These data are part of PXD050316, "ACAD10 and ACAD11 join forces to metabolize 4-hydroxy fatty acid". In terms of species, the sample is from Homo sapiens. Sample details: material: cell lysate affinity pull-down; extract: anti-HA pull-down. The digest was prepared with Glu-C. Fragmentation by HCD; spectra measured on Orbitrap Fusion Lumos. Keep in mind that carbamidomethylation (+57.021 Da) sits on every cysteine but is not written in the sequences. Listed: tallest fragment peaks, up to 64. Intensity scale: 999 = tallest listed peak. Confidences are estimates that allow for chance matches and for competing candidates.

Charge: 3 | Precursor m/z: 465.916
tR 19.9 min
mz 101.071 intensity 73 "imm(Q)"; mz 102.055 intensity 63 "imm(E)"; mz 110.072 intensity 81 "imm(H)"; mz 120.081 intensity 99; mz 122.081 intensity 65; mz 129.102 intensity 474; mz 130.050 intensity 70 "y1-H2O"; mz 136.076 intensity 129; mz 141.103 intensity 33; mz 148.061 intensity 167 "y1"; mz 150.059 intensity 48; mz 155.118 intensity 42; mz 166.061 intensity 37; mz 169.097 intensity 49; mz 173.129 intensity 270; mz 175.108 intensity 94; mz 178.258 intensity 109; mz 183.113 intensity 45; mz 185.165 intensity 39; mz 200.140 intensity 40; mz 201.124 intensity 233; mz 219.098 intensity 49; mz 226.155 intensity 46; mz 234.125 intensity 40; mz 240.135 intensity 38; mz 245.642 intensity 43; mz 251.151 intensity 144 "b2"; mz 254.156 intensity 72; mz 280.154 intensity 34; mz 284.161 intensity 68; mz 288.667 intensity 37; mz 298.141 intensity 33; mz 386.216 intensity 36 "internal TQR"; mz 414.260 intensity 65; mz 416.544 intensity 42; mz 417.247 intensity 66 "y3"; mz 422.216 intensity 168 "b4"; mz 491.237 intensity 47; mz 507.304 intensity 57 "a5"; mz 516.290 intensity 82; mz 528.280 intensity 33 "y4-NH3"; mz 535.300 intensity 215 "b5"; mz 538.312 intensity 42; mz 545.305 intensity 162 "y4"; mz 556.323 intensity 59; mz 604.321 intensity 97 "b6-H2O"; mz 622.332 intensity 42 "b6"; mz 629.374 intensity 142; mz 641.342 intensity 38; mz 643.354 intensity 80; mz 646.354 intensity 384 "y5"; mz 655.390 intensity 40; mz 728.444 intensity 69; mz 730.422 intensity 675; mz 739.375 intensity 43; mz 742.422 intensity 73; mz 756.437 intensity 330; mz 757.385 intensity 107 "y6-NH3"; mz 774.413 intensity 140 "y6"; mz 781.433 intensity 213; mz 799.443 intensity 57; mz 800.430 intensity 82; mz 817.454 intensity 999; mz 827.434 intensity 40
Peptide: LHGNLSQTQRLE (99%)
Modified residues: none
Molecular formula: C58H98N20O20
Intensity explained: 28%
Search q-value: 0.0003
Protein match: Probable ATP-dependent RNA helicase DDX27 (DDX27, Q96GQ7)
Location: 462-473